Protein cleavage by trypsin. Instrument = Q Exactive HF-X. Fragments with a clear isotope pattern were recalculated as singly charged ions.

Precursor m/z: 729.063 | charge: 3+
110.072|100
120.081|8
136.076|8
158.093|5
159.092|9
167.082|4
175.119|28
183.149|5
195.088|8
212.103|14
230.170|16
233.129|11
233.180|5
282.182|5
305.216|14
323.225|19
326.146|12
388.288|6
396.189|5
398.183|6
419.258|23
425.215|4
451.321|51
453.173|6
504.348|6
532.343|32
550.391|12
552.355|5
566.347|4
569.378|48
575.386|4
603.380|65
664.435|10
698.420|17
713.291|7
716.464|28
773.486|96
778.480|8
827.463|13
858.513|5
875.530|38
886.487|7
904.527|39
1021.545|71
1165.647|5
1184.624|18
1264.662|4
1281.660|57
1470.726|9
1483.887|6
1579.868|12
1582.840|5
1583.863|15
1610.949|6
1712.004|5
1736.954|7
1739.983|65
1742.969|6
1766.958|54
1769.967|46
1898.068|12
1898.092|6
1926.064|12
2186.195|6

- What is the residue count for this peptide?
  It has 17 residues.

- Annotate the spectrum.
  110.072 (imm H), 773.486 (b5), 1021.545 (y9), 603.380 (b3), 1281.660 (y11), 569.378 (y5), 904.527 (b6), 532.343 (b2), 716.464 (b4), 175.119 (y1), 419.258 (b1), 698.420 (y6), 305.216 (intact tag), 827.463 (y7), 195.088 (internal-HG), 136.076 (imm Y), 713.291 (internal-PYHGEE), 398.183 (internal-PYH), 453.173 (internal-HGEE), 504.348 (a2), 158.093 (y1-NH3), 552.355 (y5-NH3), 282.182 (internal-PLA), 575.386 (a3)

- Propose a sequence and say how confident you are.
  [TMTpro]-NLALGMPYHGEEPLALR - almost certain

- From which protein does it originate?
  Isoform 2 of Spectrin beta chain, erythrocytic (SPTB, P11277-2), residues 2223 to 2239.

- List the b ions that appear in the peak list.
  b1, b2, b3, b4, b5 and b6.

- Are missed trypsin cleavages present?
  Missed cleavages: none.

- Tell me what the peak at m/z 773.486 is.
  The signal at m/z 773.486 is annotated b5: the first 5 residues (NLALG), charge 1+.